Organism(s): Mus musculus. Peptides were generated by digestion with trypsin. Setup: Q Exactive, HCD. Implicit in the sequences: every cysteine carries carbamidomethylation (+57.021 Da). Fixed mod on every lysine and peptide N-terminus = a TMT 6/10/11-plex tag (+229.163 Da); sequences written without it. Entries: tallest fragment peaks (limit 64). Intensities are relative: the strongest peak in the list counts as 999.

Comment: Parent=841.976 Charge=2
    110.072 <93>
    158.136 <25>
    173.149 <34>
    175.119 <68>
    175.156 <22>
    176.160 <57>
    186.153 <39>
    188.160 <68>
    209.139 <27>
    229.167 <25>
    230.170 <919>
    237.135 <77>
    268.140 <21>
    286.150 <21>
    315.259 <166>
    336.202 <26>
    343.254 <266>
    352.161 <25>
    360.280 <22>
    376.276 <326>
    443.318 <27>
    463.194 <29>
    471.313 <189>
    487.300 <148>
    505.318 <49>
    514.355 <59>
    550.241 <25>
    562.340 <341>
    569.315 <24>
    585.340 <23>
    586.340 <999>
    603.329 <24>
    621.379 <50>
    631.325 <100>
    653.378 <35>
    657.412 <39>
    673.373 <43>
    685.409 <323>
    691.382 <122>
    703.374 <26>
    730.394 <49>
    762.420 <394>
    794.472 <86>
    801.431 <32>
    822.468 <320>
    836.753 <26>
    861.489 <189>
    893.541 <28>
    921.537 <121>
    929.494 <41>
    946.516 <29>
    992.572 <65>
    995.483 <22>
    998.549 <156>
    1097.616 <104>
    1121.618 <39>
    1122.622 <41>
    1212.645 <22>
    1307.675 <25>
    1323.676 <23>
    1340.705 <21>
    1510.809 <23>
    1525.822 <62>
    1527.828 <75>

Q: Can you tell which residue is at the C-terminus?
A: Lysine, symbol K.

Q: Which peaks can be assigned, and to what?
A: 376.276 is y1; 505.318 is y2; 562.340 is y3; 691.382 is y4; 762.420 is y5; 861.489 is y6; 998.549 is y7; 1097.616 is y8; 1212.645 is y9; 1340.705 is y10; 343.254 is b1; 471.313 is b2; 586.340 is b3; 685.409 is b4; 822.468 is b5; 921.537 is b6; 992.572 is b7; 1121.618 is b8; 1307.675 is b10; 673.373 is y4-18; 1323.676 is y10-17; 569.315 is b3-17; 315.259 is a1; 443.318 is a2; 657.412 is a4; 794.472 is a5; 893.541 is a6; 209.139 is internal VH-28; 237.135 is internal VH; 336.202 is internal VHV; 352.161 is internal DVH; 110.072 is H immonium; 230.170 is cleaved tag; 1122.622 is b8 M+1

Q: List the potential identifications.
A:
  LQDVHVAEGEK (99%)